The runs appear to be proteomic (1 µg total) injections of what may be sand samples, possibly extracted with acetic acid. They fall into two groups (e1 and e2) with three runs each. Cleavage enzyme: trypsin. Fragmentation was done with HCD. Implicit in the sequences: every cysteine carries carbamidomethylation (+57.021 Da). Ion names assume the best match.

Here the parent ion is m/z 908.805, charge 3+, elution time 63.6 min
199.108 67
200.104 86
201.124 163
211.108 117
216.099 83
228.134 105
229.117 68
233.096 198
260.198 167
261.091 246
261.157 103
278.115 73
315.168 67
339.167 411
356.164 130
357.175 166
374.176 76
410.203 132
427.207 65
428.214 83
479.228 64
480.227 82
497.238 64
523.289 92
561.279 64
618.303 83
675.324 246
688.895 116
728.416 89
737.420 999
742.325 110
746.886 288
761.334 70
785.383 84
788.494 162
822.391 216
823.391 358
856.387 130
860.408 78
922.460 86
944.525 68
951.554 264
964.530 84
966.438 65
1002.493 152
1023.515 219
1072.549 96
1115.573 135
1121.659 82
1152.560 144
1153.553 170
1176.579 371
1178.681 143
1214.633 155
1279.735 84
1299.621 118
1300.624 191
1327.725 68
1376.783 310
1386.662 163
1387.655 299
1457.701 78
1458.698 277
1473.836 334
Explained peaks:
* 216.099 = int. TGG
* 228.134 = int. GGI
* 233.096 = a2
* 260.198 = y2
* 261.091 = b2
* 315.168 = int. NSL
* 356.164 = b3-H2O
* 374.176 = b3
* 410.203 = int. NTPP
* 427.207 = b4-H2O
* 523.289 = int. PPTGGI
* 688.895 = y13++
* 728.416 = y14-H2O++
* 737.420 = y14++
* 742.325 = b7-H2O
* 788.494 = y7
* 856.387 = b8-NH3
* 951.554 = y8
* 1121.659 = y10
* 1178.681 = y11
* 1279.735 = y12
* 1376.783 = y13
* 1473.836 = y14
Top hit: EMIANNSLYNTPPTGGIYTTNLVLK
Assignment confidence: high, 90%
Backbone bonds with an ion: 10 of 24 | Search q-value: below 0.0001 | Observed mass: 2723.393 Da